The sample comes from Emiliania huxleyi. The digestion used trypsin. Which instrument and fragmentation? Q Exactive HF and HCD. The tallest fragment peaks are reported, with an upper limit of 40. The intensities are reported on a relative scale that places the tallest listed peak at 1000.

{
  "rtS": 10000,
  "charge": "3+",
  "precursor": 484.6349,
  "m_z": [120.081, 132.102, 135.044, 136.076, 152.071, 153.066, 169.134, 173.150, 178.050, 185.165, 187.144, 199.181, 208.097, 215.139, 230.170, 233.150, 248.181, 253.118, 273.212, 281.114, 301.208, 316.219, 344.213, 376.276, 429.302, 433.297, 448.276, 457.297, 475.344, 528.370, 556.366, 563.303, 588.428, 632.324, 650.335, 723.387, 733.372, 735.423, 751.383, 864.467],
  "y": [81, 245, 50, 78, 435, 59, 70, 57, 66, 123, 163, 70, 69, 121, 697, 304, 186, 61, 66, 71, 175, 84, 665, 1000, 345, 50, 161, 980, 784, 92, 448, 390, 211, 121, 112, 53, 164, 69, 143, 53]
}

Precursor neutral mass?
It comes to 1450.883 Da, via (m/z − 1.00728) × 3.

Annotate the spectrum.
y1 = 376.276, y2 = 475.344, y3 = 588.428, b1 = 301.208, b2 = 448.276, b3 = 563.303, b4 = 650.335, b5 = 751.383, b6 = 864.467, b4-H2O = 632.324, b5-H2O = 733.372, a1 = 273.212, a5 = 723.387, imm(F) = 120.081, tag ion = 230.170

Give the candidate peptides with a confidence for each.
- [TMT6plex]-AFDSTLLVK[TMT6plex] (confidence 99%)

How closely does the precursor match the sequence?
The expected m/z is 484.6340, making the error +1.9 ppm.

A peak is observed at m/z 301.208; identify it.
The peak at m/z 301.208 is the ion b1, which here means the first residue (A), charge 1+.